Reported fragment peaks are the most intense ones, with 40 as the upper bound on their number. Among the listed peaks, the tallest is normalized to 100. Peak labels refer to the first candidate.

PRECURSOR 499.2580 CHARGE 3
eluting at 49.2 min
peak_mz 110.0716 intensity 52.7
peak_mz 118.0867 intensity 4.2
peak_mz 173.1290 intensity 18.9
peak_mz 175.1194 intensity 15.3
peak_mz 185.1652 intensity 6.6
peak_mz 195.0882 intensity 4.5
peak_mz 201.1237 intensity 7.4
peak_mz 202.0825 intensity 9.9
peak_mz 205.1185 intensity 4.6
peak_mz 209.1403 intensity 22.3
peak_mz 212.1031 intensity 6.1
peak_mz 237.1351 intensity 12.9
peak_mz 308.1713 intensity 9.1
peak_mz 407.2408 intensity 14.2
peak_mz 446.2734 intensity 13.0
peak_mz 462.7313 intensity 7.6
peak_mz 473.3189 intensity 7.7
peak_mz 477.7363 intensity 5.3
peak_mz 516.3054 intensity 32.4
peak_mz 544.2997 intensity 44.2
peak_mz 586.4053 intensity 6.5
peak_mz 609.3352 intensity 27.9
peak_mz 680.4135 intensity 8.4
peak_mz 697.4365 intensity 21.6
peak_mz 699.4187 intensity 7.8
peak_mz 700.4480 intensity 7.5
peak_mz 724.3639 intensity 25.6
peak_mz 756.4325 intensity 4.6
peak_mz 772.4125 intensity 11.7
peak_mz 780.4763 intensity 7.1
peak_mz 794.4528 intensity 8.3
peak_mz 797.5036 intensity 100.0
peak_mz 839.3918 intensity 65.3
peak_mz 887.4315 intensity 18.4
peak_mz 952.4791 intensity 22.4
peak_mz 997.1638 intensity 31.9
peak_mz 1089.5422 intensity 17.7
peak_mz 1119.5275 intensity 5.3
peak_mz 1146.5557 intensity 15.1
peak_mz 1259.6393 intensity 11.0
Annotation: 839.3918: y7, 110.0716: imm. H, 544.2997: b5, 516.3054: a5, 609.3352: y5, 724.3639: y6, 952.4791: y8, 209.1403: a2, 887.4315: b8, 1089.5422: y9, 175.1194: y1, 1146.5557: y10, 407.2408: b4, 446.2734: y4, 237.1351: b2, 772.4125: b7, 1259.6393: y11, 308.1713: internal-IGH, 1119.5275: b10-H2O, 195.0882: internal-GH
Top hit: HVIGHIDDYSALR, probability 90%
Chemical formula: C66H102N20O20; Theoretical neutral mass: 1494.7579 Da; Share of listed intensity explained: 61%; Backbone bonds with an ion: 9 of 12; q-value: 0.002; From protein: Myomegalin (PDE4DIP, Q5VU43); Position in protein: 2179-2191; Neutral mass: 1494.752 Da

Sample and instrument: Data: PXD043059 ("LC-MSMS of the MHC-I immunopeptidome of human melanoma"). Sample from Homo sapiens. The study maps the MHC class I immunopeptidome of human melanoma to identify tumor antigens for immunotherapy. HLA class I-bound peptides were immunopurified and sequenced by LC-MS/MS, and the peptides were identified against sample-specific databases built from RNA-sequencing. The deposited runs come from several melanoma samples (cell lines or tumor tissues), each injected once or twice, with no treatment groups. Conditions of this sample: extract: MHC class I immunoprecipitated peptides. The peptides were measured without protease digestion. MS instrument: orbitrap.